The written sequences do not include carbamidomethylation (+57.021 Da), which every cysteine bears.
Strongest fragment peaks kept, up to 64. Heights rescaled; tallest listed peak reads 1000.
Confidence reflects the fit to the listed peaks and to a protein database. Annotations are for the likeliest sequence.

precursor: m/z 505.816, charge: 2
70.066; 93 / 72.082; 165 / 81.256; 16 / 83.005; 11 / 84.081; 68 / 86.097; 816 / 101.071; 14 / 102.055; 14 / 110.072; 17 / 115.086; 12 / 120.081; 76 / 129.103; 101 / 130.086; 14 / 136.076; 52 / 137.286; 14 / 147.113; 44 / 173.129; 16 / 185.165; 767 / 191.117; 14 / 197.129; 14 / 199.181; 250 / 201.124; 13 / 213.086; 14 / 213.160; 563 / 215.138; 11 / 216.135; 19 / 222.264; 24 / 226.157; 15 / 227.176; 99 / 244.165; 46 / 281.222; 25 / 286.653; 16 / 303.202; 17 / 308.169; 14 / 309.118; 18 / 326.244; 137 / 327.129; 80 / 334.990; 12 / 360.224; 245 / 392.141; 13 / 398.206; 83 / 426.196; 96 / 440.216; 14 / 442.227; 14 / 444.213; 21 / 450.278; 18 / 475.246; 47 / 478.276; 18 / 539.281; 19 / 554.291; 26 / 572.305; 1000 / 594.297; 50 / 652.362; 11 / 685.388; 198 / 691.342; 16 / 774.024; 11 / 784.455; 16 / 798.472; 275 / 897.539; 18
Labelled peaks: 70.066 is Imm-P; 72.082 is Imm-V; 84.081 is Imm-K-NH3; 86.097 is Imm-L/I; 129.103 is y1-H2O; 130.086 is y1-NH3; 147.113 is y1; 185.165 is a2; 199.181 is internal-II-CO; 213.086 is internal-PD; 213.160 is b2; 227.176 is internal-II; 286.653 is y6++; 303.202 is y3; 326.244 is b3; 327.129 is internal-PDGG; 360.224 is y4; 426.196 is internal-PDGGV; 475.246 is y5; 554.291 is y6-H2O; 572.305 is y6; 685.388 is y7; 798.472 is y8; 897.539 is y9
Top hit: LVIIPDGGVK 0.99
Modified residues: none | Calculated mass: 1009.6172 Da | Explained intensity: 87% | Bond coverage: 8 of 9 | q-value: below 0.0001 | Neutral mass: 1009.617 Da | Residues the ladder does not order: G8-V9

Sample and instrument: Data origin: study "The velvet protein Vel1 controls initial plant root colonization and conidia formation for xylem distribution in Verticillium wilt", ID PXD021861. The sample material stems from Verticillium dahliae JR2. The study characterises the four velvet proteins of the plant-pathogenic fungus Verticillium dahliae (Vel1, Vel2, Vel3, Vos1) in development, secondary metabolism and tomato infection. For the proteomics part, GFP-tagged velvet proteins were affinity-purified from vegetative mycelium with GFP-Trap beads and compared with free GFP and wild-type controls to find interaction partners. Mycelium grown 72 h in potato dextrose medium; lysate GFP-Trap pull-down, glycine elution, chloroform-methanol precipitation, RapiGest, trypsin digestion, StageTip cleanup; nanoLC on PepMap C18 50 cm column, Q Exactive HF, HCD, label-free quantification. Sample details: strain: JR2; material: mycelium; medium: potato dextrose medium; time: 72 h growth; extract: GFP-Trap affinity pull-down. Cleavage enzyme: trypsin. Source instrument: Q Exactive HF. Where isotope peaks gave a fragment's charge, it was converted to its singly charged m/z.